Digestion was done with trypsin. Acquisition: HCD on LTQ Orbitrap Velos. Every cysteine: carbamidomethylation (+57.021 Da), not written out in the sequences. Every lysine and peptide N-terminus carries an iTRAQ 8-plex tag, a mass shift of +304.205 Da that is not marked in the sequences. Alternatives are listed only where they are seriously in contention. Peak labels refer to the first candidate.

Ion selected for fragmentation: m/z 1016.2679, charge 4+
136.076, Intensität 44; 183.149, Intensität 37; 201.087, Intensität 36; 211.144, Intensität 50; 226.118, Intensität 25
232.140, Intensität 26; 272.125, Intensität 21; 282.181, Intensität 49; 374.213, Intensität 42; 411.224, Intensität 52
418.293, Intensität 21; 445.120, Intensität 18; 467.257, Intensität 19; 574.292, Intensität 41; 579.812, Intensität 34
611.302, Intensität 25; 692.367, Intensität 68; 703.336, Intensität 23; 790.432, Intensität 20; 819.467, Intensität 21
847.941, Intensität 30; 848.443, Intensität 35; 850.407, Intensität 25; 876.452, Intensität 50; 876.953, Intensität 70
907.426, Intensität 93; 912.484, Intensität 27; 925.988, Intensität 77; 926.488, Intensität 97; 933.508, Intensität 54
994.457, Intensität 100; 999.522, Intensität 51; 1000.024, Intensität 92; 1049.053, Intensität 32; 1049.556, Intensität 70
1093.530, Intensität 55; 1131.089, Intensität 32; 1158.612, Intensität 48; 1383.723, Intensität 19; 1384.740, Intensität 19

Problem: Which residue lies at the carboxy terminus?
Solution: R (arginine).

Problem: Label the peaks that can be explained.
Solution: 136.076 imm(Y), 183.149 internal PL-CO, 201.087 internal AE, 211.144 internal PL, 226.118 internal PQ, 232.140 y(2)+, 272.125 internal VDG, 282.181 internal PLA, 374.213 y(4)+, 411.224 internal PLAE, 418.293 b(1)+, 467.257 b(5)++, 574.292 y(6)+, 579.812 b(7)++, 611.302 internal PLAEAE, 692.367 b(9)++, 703.336 y(7)+, 790.432 b(11)++, 819.467 b(4)+, 847.941 b(12)++, 848.443 b(12)++ M+1, 850.407 y(8)+, 876.452 b(13)++, 876.953 b(13)++ M+1, 907.426 y(9)+, 925.988 b(14)++, 926.488 b(14)++ M+1, 933.508 b(5)+, 994.457 y(10)+, 999.522 b(15)++, 1000.024 b(15)++ M+1, 1049.053 b(16)++, 1049.556 b(16)++ M+1, 1093.530 y(11)+, 1158.612 b(7)+, 1383.723 b(9)+, 1384.740 b(9)+ M+1

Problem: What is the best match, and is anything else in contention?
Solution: LTYHNPQPQPVDGVFVYPLAEAEVVSGFEAEAAGR
Assignment confidence: confident

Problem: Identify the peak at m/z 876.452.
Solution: m/z 876.452 represents b(13)++, namely the first 13 residues (LTYHNPQPQPVDG), charge 2+.

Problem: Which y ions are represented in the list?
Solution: y2, y4, y6, y7, y8, y9, y10 and y11.

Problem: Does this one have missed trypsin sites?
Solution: None.